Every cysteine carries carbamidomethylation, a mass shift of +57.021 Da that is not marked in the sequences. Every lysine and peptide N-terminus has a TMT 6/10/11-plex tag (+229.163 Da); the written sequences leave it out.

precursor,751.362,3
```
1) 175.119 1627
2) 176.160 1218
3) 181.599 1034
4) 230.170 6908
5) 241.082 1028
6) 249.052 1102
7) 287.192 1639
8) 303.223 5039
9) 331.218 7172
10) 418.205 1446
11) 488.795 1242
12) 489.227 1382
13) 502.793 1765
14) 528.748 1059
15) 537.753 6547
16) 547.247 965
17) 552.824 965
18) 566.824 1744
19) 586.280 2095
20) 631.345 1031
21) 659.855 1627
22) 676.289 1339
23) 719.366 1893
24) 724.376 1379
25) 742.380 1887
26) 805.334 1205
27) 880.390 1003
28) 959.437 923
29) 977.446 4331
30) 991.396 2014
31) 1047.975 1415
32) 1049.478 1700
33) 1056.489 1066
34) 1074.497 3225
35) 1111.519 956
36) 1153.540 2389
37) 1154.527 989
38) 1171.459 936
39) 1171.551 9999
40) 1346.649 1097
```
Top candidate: KGSGSEQEGEEEEGGER (0.99)
Molecular formula: C84[13C]8H148N24[15N]2O39 | Monoisotopic mass: 2251.0606 Da | Matched intensity: 26% | Organism: Rattus norvegicus | Measured neutral mass: 2251.064 Da
Explained peaks: 175.119 y1 | 418.205 y4 | 547.247 y5 | 676.289 y6 | 805.334 y7 | 991.396 y9 | 502.793 b6(2+) | 566.824 b7(2+) | 631.345 b8(2+) | 659.855 b9(2+) | 724.376 b10(2+) | 230.170 cleaved tag

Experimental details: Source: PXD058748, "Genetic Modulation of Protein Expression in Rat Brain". Biological source: Rattus norvegicus. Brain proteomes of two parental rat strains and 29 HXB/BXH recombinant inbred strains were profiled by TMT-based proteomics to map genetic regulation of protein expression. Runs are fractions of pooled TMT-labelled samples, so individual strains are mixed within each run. Peptides were produced with trypsin as the protease. Instrument and fragmentation method: Orbitrap Fusion, HCD.